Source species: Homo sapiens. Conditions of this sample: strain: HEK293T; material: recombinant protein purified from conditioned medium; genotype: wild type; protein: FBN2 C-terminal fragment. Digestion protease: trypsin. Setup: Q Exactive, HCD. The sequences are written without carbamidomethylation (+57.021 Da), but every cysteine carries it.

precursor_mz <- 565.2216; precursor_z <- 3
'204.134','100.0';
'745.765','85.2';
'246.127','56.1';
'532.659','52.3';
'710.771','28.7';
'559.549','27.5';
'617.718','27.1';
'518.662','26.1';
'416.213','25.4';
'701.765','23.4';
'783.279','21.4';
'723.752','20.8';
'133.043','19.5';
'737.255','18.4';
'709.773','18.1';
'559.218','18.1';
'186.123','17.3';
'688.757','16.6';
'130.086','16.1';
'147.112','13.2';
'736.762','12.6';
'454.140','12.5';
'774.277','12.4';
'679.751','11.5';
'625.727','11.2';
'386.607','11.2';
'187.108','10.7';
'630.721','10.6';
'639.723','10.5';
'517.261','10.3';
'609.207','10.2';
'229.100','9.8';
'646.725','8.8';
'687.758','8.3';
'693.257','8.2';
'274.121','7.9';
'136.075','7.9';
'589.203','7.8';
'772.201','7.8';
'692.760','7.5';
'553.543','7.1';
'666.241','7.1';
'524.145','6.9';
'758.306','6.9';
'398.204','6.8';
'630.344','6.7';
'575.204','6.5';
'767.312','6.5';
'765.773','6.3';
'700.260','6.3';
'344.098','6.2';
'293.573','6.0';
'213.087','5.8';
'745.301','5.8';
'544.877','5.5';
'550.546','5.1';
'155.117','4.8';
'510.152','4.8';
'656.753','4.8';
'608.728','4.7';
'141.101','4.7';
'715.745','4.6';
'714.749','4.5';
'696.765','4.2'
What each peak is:
| m/z | ion |
|---|---|
| 130.086 | y1-NH3 |
| 133.043 | a1 |
| 136.075 | Y immonium |
| 147.112 | y1 |
| 186.123 | y2-H2O |
| 187.108 | y2-NH3 |
| 204.134 | y2 |
| 213.087 | internal PD |
| 246.127 | a2 |
| 274.121 | b2 |
| 398.204 | y4-H2O |
| 416.213 | y4 |
| 517.261 | y5 |
| 559.218 | precursor-H2O^3+ |
| 559.549 | precursor-NH3^3+ |
| 630.344 | y6 |
| 701.765 | y12-H2O^2+ |
| 710.771 | y12^2+ |
| 758.306 | y13-H2O^2+ |
| 767.312 | y13^2+ |
| 772.201 | b6 |
Plausible peptides: {"CLCNEGYELTPDGK and a calcium ion in place of two protons (+37.947 Da), position not fixed by the fragments": "90%"}
Precursor neutral mass: 1692.643 Da